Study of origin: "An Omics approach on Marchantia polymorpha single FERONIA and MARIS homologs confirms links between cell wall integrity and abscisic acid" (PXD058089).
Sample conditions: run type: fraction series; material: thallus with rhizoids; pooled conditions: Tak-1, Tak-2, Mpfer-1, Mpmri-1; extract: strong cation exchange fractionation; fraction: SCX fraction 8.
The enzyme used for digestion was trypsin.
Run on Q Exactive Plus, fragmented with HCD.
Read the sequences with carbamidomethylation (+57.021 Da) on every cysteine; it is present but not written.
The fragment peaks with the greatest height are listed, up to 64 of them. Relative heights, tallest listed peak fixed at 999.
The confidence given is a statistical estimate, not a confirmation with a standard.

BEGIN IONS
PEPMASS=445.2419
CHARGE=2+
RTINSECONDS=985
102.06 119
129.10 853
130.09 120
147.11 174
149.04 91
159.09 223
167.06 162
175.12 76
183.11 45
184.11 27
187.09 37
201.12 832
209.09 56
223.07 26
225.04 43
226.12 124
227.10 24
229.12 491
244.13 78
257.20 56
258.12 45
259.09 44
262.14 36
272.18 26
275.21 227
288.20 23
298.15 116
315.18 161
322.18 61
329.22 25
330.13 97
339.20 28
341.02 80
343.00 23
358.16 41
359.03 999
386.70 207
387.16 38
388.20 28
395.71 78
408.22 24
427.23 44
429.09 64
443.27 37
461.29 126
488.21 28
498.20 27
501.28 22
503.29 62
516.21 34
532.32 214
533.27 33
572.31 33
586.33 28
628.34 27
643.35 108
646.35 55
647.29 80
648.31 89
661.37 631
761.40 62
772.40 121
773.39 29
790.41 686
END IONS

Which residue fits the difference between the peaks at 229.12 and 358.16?
They sit 129.04 apart, and that matches glutamate (E) (residue mass 129.04).

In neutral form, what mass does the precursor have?
Applying (m/z − 1.00728) × 2 yields 888.469 Da.

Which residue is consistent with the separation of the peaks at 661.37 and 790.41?
The spacing comes out at 129.04. That corresponds to glutamate (E), residue mass 129.04.

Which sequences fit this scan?
VEEAWKK
P(correct): 0.99

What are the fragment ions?
147.11: y1
275.21: y2
461.29: y3
532.32: y4
661.37: y5
790.41: y6
395.71: y6^2+
229.12: b2
358.16: b3
129.10: y1-H2O
130.09: y1-NH3
257.20: y2-H2O
643.35: y5-H2O
322.18: y5-H2O^2+
772.40: y6-H2O
386.70: y6-H2O^2+
201.12: a2
258.12: AW internal
259.09: EE internal
315.18: WK internal
330.13: EEA internal
387.16: EAW internal
516.21: EEAW internal
102.06: imm. E
159.09: imm. W

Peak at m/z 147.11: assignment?
m/z 147.11, ion y1, the last residue (K), charge 1+.

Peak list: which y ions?
y1, y2, y3, y4, y5 and y6.